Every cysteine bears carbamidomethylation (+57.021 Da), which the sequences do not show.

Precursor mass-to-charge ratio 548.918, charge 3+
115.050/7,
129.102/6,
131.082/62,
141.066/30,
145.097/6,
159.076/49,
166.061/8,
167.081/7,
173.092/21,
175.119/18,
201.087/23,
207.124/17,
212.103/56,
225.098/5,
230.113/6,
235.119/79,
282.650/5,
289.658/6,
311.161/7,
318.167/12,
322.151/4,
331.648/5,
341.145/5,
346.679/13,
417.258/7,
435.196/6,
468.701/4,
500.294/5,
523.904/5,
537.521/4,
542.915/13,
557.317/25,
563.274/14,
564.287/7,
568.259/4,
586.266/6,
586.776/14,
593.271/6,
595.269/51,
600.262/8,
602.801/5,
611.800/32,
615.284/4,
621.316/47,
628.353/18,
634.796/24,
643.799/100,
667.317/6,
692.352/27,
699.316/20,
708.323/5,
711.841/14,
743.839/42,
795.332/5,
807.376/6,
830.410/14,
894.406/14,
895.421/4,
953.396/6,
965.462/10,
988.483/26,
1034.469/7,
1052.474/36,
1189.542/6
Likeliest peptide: GTAEPHSASDAGM(+15.99)K(+114.04)R (prob. 0.99)
Formula: C64H105N23O26S
Intensity explained: 90%
Bond coverage: 13 of 14
Measured neutral mass: 1643.732 Da
Assigned peaks:
mz,ion
175.119,y1 +R
417.258,y2 +K(+114.04)
564.287,y3 +M(+15.99)
282.650,y3++
621.316,y4 +G
311.161,y4++
692.352,y5 +A
346.679,y5++
807.376,y6 +D
894.406,y7 +S
965.462,y8 +A
1052.474,y9 +S
1189.542,y10 +H
595.269,y10++
643.799,y11++ +P
708.323,y12++ +E
743.839,y13++ +A
159.076,b2 +GT
230.113,b3 +A
593.271,b6 +EPH
953.396,b10
500.294,y3-CH4SO
557.317,y4-CH4SO
628.353,y5-CH4SO
830.410,y7-CH4SO
988.483,y9-CH4SO
1034.469,y9-H2O
563.274,y10-CH4SO++
586.266,y10-H2O++
611.800,y11-CH4SO++
634.796,y11-H2O++
699.316,y12-H2O++
711.841,y13-CH4SO++
141.066,b2-H2O
212.103,b3-H2O
341.145,b4-H2O
331.648,b7-H2O++
131.082,a2
542.915,parent-H2O+++
145.097,int TA-CO
173.092,int TA
201.087,int AE
207.124,int PH-CO
225.098,int HS
235.119,int PH
322.151,int PHS
435.196,int AEPH

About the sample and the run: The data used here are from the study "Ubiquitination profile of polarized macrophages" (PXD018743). Source species: Mus musculus. Experimental condition: material: macrophages; treatment: lipopolysaccharide; extract: K-ε-GG ubiquitin remnant peptide enrichment. The enzyme used for digestion was trypsin. Acquisition details: instrument Q Exactive, fragmentation HCD.